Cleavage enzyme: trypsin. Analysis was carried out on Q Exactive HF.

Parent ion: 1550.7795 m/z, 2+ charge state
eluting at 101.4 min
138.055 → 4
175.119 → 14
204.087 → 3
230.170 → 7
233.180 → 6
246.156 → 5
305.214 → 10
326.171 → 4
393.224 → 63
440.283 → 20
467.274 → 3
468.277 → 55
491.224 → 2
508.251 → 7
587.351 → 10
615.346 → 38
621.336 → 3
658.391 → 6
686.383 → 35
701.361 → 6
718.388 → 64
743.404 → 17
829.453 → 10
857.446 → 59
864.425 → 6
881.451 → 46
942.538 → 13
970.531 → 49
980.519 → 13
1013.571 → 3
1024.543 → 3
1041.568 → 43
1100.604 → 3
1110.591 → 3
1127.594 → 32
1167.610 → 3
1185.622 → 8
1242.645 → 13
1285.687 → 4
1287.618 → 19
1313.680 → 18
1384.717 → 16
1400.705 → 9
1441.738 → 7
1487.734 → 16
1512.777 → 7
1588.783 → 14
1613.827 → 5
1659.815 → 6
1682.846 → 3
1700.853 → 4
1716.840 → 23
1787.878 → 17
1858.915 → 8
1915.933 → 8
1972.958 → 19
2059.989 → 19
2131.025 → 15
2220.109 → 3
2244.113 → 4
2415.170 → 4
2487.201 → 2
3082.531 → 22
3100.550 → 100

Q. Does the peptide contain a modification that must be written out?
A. Yes. What should be reported: a TMTpro tag on the N-terminus and carbamidomethylation on C18.

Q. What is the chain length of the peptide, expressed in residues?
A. 27 residues long.

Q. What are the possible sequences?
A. [+304.2071]-YFAGNLASGGAAGATSLC[+57.0215]FVYPLDFAR (near certain)

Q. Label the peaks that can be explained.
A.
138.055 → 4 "unknown"
175.119 → 14 "y1+"
204.087 → 3 "unknown"
230.170 → 7 "unknown"
233.180 → 6 "unknown"
246.156 → 5 "y2+"
305.214 → 10 "cleaved tag"
326.171 → 4 "internal PLD"
393.224 → 63 "y3+"
440.283 → 20 "a1+"
467.274 → 3 "unknown"
468.277 → 55 "b1+"
491.224 → 2 "y4-NH3+"
508.251 → 7 "y4+"
587.351 → 10 "a2+"
615.346 → 38 "b2+"
621.336 → 3 "y5+"
658.391 → 6 "a3+"
686.383 → 35 "b3+"
701.361 → 6 "y6-NH3+"
718.388 → 64 "y6+"
743.404 → 17 "b4+"
829.453 → 10 "a5+"
857.446 → 59 "b5+"
864.425 → 6 "y7-NH3+"
881.451 → 46 "y7+"
942.538 → 13 "a6+"
970.531 → 49 "b6+"
980.519 → 13 "y8+"
1013.571 → 3 "a7+"
1024.543 → 3 "b7-NH3+"
1041.568 → 43 "b7+"
1100.604 → 3 "unknown"
1110.591 → 3 "b8-H2O+"
1127.594 → 32 "y9+"
1167.610 → 3 "b9-H2O+"
1185.622 → 8 "b9+"
1242.645 → 13 "b10+"
1285.687 → 4 "a11+"
1287.618 → 19 "y10+"
1313.680 → 18 "b11+"
1384.717 → 16 "b12+"
1400.705 → 9 "y11+"
1441.738 → 7 "b13+"
1487.734 → 16 "y12+"
1512.777 → 7 "b14+"
1588.783 → 14 "y13+"
1613.827 → 5 "b15+"
1659.815 → 6 "y14+"
1682.846 → 3 "b16-H2O+"
1700.853 → 4 "b16+"
1716.840 → 23 "y15+"
1787.878 → 17 "y16+"
1858.915 → 8 "y17+"
1915.933 → 8 "y18+"
1972.958 → 19 "y19+"
2059.989 → 19 "y20+"
2131.025 → 15 "y21+"
2220.109 → 3 "b20+"
2244.113 → 4 "y22+"
2415.170 → 4 "y24+"
2487.201 → 2 "unknown"
3082.531 → 22 "unknown"
3100.550 → 100 "prec+"

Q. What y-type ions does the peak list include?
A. y1, y2, y3, y4, y5, y6, y7, y8, y9, y10, y11, y12, y13, y14, y15, y16, y17, y18, y19, y20, y21, y22 and y24.

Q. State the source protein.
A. ADP/ATP translocase 1 (Slc25a4, Q05962), residues 112 to 138; it is shared, with other genes numbering 1.

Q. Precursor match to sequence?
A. theoretical_mz=1550.7797; error=-0.1 ppm.

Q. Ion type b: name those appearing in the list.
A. b1, b2, b3, b4, b5, b6, b7, b9, b10, b11, b12, b13, b14, b15, b16 and b20.